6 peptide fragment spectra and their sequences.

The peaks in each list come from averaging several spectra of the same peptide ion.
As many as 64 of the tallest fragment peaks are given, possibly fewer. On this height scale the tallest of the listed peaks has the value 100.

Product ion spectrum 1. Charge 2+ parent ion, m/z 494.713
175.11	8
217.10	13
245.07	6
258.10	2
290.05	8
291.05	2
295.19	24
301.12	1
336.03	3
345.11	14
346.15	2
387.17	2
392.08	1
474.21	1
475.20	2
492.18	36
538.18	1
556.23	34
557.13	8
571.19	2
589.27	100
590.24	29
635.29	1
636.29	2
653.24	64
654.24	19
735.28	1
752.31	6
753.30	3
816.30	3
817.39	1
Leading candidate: GDYPFSM[+15.9949]R
Match probability: 0.99
Explained intensity: 36%
Bonds covered: 4 of 7
Fragment assignments: [(653.24, "y(5)"), (556.23, "y(4)"), (654.24, "y(5) M+1"), (175.11, "y(1)"), (557.13, "y(4) M+1"), (336.03, "b(3)"), (816.30, "y(6)"), (636.29, "y(5)-NH3"), (817.39, "y(6) M+1"), (635.29, "y(5)-H2O")]

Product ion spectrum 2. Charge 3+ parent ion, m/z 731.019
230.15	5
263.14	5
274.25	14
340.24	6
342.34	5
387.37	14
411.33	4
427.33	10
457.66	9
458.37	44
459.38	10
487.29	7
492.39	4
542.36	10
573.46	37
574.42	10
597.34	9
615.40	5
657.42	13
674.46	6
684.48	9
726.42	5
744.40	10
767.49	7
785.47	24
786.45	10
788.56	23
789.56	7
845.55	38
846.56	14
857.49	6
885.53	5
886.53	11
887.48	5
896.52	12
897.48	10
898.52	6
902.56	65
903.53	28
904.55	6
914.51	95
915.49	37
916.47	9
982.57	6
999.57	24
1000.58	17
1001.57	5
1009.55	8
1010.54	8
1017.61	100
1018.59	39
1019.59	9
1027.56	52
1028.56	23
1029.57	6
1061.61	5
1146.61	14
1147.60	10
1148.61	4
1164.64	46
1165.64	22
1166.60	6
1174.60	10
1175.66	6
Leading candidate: GLFHSDQELFN[+0.9840]GGSQDALVR
Match probability: 0.85
Alternative assignments: GLFHSDQELFNGGSQ[+0.9840]DALVR (0.10)
Too few site-determining ions to place the modification firmly.
Explained intensity: 83%
Bonds covered: 13 of 19
Fragment assignments (top candidate): [(1017.61, "y(10)"), (914.51, "b(8)"), (902.56, "y(9)"), (1027.56, "b(9)"), (1164.64, "y(11)"), (458.37, "y(4)"), (1018.59, "y(10) M+1"), (845.55, "y(8)"), (915.49, "b(8) M+1"), (573.46, "y(5)"), (903.53, "y(9) M+1"), (785.47, "b(7)"), (999.57, "a(9) or y(10)-H2O"), (788.56, "y(7)"), (1028.56, "b(9) M+1"), (1165.64, "y(11) M+1"), (1146.61, "y(11)-H2O or a(10)"), (274.25, "y(2)"), (846.56, "y(8) M+1"), (387.37, "y(3)"), (657.42, "b(6)"), (896.52, "b(8)-H2O"), (886.53, "a(8)"), (427.33, "a(4)"), (459.38, "y(4) M+1"), (786.45, "b(7) M+1"), (542.36, "b(5)"), (1174.60, "b(10)"), (574.42, "y(5) M+1"), (457.66, "b(8)²⁺"), (684.48, "y(6)-NH3"), (1010.54, "b(9)-NH3"), (789.56, "y(7) M+1"), (767.49, "b(7)-H2O"), (1175.66, "b(10) M+1"), (885.53, "y(9)-NH3")]

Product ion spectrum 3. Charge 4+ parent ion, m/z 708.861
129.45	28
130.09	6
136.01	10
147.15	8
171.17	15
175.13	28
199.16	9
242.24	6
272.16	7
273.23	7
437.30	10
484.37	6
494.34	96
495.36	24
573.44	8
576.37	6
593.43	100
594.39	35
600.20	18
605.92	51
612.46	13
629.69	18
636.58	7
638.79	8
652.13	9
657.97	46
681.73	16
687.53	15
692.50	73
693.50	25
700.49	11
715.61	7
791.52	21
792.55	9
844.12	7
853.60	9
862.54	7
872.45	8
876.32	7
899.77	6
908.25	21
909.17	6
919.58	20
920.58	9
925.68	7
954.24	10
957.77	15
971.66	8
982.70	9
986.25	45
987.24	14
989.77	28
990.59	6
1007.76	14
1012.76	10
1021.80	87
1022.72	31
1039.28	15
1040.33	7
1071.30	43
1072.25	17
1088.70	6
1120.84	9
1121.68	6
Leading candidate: KIELKPGLYM[+15.9949]EHDEDVGAVVVGFDR
Match probability: 0.99
Explained intensity: 68%
Bonds covered: 12 of 24
Fragment assignments: [(593.43, "y(5)"), (494.34, "y(4)"), (1021.80, "b(18)²⁺"), (692.50, "y(6)"), (605.92, "b(15)³⁺"), (657.97, "b(17)³⁺"), (986.25, "b(17)²⁺"), (1071.30, "b(19)²⁺"), (594.39, "y(5) M+1"), (175.13, "y(1)"), (693.50, "y(6) M+1"), (495.36, "y(4) M+1"), (908.25, "b(15)²⁺"), (791.52, "y(7)"), (919.58, "y(9)"), (681.73, "b(18)³⁺"), (957.77, "b(16)²⁺"), (612.46, "b(5)"), (437.30, "y(3)"), (1012.76, "b(18)-H2O²⁺"), (792.55, "y(7) M+1"), (920.58, "y(9) M+1"), (1120.84, "b(20)²⁺"), (638.79, "b(16)³⁺"), (272.16, "y(2)-H2O"), (862.54, "y(8)"), (242.24, "b(2)"), (484.37, "b(4)"), (576.37, "y(5)-NH3")]

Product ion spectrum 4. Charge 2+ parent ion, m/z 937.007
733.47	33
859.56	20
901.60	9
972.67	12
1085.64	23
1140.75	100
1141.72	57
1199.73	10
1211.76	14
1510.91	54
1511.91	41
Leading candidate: KYAPDSAPALAINATIEK
Match probability: 0.90
Explained intensity: 97%
Bonds covered: 6 of 17
Fragment assignments: [(1140.75, "y(11)"), (1141.72, "y(11) M+1"), (1510.91, "y(15)"), (1511.91, "y(15) M+1"), (733.47, "b(7)"), (1085.64, "b(11)"), (859.56, "y(8)"), (1211.76, "y(12)"), (972.67, "y(9)"), (901.60, "b(9)")]

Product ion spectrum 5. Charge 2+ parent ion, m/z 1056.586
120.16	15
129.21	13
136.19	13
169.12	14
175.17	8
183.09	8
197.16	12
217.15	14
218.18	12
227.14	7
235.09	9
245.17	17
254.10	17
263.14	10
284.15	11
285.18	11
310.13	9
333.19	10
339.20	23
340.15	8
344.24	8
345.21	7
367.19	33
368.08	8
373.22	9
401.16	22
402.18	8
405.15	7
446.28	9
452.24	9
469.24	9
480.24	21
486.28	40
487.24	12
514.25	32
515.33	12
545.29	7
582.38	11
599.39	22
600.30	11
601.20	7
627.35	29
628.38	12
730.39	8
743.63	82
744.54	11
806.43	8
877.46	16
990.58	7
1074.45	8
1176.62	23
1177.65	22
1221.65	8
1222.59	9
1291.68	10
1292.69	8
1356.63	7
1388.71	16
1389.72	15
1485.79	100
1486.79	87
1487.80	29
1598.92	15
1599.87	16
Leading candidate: FPVGILPPDWLAAGAVYLGR
Match probability: 0.99
Explained intensity: 61%
Bonds covered: 13 of 19
Fragment assignments: [(1485.79, "y(14)"), (1486.79, "y(14) M+1"), (743.63, "y(14)²⁺"), (486.28, "a(5)"), (514.25, "b(5)"), (627.35, "b(6)"), (1176.62, "y(11)"), (599.39, "a(6)"), (401.16, "b(4)"), (245.17, "b(2)"), (1388.71, "y(13)"), (877.46, "y(9)"), (1599.87, "y(15) M+1"), (1598.92, "y(15)"), (1389.72, "y(13) M+1"), (217.15, "a(2)"), (136.19, "immonium Y"), (628.38, "b(6) M+1"), (515.33, "b(5) M+1"), (1291.68, "y(12)"), (373.22, "a(4)"), (344.24, "b(3)"), (806.43, "y(8)"), (402.18, "b(4) M+1"), (1292.69, "y(12) M+1"), (175.17, "y(1)"), (990.58, "y(10)"), (227.14, "b(2)-H2O"), (345.21, "y(3)")]

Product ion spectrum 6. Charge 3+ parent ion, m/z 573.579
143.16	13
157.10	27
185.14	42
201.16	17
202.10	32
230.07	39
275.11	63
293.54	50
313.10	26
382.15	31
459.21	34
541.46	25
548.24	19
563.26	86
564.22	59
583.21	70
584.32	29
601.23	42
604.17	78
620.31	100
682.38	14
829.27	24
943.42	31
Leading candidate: GGSMHLMNDDGGTGDVR
Match probability: 0.90
Explained intensity: 28%
Bonds covered: 4 of 16
Fragment assignments: [(604.17, "y(6)"), (583.21, "b(6)"), (202.10, "b(3)"), (943.42, "b(9)"), (584.32, "b(6) M+1"), (157.10, "y(1)-H2O")]

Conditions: The material is from Zea mays. The experiment used HCD for fragmentation. Fragment tolerance: 0.5 m/z.